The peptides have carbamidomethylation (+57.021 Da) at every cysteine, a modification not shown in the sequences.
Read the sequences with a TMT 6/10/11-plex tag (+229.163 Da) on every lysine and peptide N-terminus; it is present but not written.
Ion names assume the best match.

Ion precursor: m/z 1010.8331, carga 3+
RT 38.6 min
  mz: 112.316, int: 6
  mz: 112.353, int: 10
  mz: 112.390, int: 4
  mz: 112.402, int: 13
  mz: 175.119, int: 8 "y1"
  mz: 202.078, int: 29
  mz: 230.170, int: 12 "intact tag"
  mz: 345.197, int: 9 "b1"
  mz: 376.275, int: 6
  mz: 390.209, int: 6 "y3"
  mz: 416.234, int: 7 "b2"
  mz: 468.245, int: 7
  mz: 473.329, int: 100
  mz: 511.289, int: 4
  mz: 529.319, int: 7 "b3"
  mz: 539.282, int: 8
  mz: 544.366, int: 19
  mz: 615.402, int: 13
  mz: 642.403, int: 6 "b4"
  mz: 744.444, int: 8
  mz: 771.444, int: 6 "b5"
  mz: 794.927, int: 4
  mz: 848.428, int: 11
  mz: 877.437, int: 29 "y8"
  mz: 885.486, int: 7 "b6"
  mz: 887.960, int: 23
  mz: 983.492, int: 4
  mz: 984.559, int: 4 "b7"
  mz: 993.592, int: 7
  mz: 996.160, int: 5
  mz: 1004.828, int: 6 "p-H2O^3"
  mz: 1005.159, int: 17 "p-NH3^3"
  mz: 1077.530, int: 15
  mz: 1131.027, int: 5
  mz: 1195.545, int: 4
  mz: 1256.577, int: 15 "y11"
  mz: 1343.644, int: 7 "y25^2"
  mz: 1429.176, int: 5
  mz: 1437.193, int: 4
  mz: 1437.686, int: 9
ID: DALLENVVVNNGVADYTDGSITENTR and a sodium ion in place of a proton (+21.982 Da), position not fixed by the fragments, 40%; or something else, 60%

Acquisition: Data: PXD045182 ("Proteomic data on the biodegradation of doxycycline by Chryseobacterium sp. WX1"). The sample derives from Chryseobacterium sp. P567. The sample: strain: WX1; material: cells; time: 24 h; medium: doxycycline degradation medium. Enzymatic digestion was performed using trypsin. The instrument was Orbitrap Exploris 480, and the fragmentation method was HCD.